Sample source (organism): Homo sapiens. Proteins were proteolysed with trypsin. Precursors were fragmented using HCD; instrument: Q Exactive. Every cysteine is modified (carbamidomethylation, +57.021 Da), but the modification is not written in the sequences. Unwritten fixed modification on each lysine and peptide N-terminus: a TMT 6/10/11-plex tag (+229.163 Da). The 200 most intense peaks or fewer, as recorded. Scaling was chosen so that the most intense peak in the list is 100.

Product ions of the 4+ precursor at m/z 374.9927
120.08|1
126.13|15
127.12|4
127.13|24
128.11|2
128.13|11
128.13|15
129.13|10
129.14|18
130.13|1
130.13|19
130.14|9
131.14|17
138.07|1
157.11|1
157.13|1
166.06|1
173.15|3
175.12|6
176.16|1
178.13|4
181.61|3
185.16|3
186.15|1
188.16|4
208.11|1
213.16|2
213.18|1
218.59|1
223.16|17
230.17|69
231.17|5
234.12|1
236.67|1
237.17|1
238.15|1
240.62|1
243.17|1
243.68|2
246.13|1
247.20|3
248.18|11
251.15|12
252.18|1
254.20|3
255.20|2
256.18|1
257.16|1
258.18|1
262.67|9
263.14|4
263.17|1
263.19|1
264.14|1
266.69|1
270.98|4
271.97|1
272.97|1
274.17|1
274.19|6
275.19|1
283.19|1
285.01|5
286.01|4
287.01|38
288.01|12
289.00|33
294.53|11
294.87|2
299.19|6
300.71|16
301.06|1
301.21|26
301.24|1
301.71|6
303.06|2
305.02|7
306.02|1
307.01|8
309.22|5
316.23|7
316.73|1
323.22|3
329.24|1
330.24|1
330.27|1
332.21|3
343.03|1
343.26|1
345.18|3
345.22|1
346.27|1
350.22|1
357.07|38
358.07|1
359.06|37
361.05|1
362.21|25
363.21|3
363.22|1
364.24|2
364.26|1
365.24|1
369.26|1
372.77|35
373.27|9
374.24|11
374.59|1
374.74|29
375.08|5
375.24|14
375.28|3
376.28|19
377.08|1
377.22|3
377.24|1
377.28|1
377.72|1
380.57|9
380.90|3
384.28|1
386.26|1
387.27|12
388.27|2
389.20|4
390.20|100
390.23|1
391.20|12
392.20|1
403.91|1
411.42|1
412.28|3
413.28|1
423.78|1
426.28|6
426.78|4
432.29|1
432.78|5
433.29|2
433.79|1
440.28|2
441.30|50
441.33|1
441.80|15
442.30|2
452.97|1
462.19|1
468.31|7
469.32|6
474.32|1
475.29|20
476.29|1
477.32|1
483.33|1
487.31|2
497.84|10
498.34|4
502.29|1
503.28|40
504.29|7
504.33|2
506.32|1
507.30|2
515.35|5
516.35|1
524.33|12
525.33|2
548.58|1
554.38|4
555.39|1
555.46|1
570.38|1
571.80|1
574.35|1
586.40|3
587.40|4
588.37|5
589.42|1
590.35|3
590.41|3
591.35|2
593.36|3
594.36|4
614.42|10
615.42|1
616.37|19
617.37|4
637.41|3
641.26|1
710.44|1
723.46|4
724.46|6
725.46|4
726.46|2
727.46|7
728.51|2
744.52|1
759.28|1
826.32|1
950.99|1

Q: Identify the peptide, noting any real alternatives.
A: CLLHIVRK, 99%

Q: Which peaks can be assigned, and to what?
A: 266.69 -> y2 2+ | 316.23 -> y3 2+ | 744.52 -> y4 | 372.77 -> y4 2+ | 441.30 -> y5 2+ | 294.53 -> y5 3+ | 497.84 -> y6 2+ | 554.38 -> y7 2+ | 390.20 -> b1 | 503.28 -> b2 | 616.37 -> b3 | 377.22 -> b4 2+ | 515.35 -> y2-NH3 | 258.18 -> y2-NH3 2+ | 614.42 -> y3-NH3 | 364.26 -> y4-NH3 2+ | 432.78 -> y5-NH3 2+ | 362.21 -> a1 | 475.29 -> a2 | 588.37 -> a3 | 350.22 -> int(HIV) | 364.24 -> int(LLH) | 369.26 -> int(IVR) | 506.32 -> int(HIVR) | 230.17 -> cleaved tag | 126.13 -> reporter ion | 127.12 -> reporter ion | 127.13 -> reporter ion | 128.13 -> reporter ion | 128.13 -> reporter ion | 129.13 -> reporter ion | 129.14 -> reporter ion | 130.13 -> reporter ion | 130.13 -> reporter ion | 130.14 -> reporter ion | 131.14 -> reporter ion | 231.17 -> cleaved tag iso1 | 294.87 -> y5 3+ iso1 | 316.73 -> y3 2+ iso1 | 363.21 -> a1 iso1 | 365.24 -> int(LLH) iso1 | 373.27 -> y4 2+ iso1 | 377.72 -> b4 2+ iso1 | 391.20 -> b1 iso1 | 433.29 -> y5-NH3 2+ iso1 | 433.79 -> y5-NH3 2+ iso2 | 441.80 -> y5 2+ iso1 | 442.30 -> y5 2+ iso2 | 476.29 -> a2 iso1 | 498.34 -> y6 2+ iso1 | 504.29 -> b2 iso1 | 516.35 -> y2-NH3 iso1 | 615.42 -> y3-NH3 iso1 | 617.37 -> b3 iso1

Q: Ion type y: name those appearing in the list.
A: y2, y3, y4, y5, y6 and y7.